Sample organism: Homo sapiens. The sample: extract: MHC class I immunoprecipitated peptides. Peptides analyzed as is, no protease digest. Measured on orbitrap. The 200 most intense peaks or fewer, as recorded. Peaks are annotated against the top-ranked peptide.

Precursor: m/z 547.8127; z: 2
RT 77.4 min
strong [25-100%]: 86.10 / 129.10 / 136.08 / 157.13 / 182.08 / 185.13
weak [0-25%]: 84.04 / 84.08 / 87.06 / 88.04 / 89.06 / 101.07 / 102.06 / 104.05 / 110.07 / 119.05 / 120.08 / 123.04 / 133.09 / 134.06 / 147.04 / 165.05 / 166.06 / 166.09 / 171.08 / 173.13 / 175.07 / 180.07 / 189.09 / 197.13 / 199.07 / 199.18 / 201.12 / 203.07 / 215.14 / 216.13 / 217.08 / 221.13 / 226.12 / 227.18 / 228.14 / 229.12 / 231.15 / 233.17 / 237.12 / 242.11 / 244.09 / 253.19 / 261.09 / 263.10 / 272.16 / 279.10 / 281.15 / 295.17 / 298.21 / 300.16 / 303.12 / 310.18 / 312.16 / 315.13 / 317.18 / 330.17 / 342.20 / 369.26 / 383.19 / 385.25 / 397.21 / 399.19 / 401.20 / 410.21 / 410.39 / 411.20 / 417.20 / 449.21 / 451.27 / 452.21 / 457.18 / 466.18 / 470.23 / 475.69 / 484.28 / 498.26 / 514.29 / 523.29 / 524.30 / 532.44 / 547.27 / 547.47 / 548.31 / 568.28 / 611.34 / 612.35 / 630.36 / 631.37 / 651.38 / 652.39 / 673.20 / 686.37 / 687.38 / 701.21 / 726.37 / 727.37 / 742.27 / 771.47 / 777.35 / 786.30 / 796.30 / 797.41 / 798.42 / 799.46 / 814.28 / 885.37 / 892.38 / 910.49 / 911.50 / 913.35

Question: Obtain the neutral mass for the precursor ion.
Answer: Take the m/z, subtract 1.00728, multiply what remains by 2, and you get 1093.611 Da.

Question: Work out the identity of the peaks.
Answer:
- 182.08: y1
- 310.18: y2
- 397.21: y3
- 498.26: y4
- 611.34: y5
- 726.37: y6
- 797.41: y7
- 910.49: y8
- 185.13: b2
- 298.21: b3
- 484.28: b5
- 157.13: a2
- 171.08: int(TS-H2O)
- 189.09: int(TS)
- 197.13: int(IT-H2O)
- 199.18: int(LL-CO)
- 201.12: int(DI-CO)
- 215.14: int(IT)
- 216.13: int(SK)
- 227.18: int(LL)
- 229.12: int(DI)
- 300.16: int(LAD)
- 312.16: int(DIT-H2O)
- 317.18: int(TSK)
- 330.17: int(DIT)
- 401.20: int(ADIT)
- 417.20: int(DITS)
- 84.08: immonium K-NH3
- 86.10: immonium L/I
- 88.04: immonium D
- 136.08: immonium Y
- 612.35: y5+i
- 727.37: y6+i
- 911.50: y8+i

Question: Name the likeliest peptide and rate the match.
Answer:
  ALLADITSKY | probable, 90%

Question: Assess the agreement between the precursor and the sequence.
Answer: Expected m/z 547.8082; deviation +8.1 ppm.